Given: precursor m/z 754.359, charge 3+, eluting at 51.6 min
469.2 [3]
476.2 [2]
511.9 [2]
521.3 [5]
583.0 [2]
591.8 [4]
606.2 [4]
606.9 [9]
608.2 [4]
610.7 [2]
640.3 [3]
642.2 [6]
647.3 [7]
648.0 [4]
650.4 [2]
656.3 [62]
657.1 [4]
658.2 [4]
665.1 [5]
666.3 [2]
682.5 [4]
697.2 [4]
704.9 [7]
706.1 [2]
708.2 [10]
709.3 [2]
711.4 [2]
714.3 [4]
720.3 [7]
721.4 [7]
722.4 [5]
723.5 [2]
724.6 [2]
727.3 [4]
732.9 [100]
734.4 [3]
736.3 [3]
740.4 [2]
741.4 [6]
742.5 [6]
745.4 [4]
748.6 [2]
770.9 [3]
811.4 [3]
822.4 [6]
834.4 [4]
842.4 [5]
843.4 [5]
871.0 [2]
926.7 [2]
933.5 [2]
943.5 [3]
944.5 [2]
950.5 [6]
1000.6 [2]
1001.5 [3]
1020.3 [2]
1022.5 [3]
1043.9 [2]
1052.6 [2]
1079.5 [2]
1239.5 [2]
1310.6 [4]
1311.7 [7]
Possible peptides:
* (+229.16)-SWHTPLAC(+57.02)EQATEC(+57.02)SVR (confidence 0.99)
Modified residues: a TMT 6/10/11-plex tag on the N-terminus, carbamidomethylation on C8 and carbamidomethylation on C14
Elemental formula: C92[13C]4H150N27[15N]O31S2
Theoretical neutral mass: 2260.0568 Da
Backbone bonds with an ion: 9 of 16
Protein: Cation-independent mannose-6-phosphate receptor (IGF2R, P11717)
Location: 1639-1655
Taxon: Homo sapiens
Termini: one end was not made by the enzyme
Order not shown by the fragments: S1-H3, P5-L6, A11-T12, C14-R17
Peaks accounted for: y4 at 521.3, y5 at 650.4, y7 at 822.4, y8 at 950.5, y9 at 1079.5, y10 at 1239.5, y11 at 1310.6, y14++ at 811.4, b3 at 640.3, b4 at 741.4, b7 at 1022.5, b8++ at 591.8, b9 at 1311.7, b10++ at 720.3, y6-NH3 at 734.4

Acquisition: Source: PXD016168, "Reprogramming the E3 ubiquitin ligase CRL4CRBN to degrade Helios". The sample was sourced from Homo sapiens. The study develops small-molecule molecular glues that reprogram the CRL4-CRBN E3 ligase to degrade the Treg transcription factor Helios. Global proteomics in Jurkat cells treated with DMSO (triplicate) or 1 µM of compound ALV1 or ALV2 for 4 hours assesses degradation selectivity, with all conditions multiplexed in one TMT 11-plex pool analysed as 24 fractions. Experimental condition: run type: fraction series; strain: Jurkat; material: cells; health: T-cell acute lymphoblastic leukemia cell line; time: 4 hours; tmt channels: vehicle (DMSO) x3, ALV1 1 µM, ALV2 1 µM; fraction: 6. Enzymatic digestion was performed using trypsin. Peptides were fragmented with CID and the spectra were recorded on Orbitrap Fusion Lumos. Expect fragment mass errors of up to 0.5 m/z.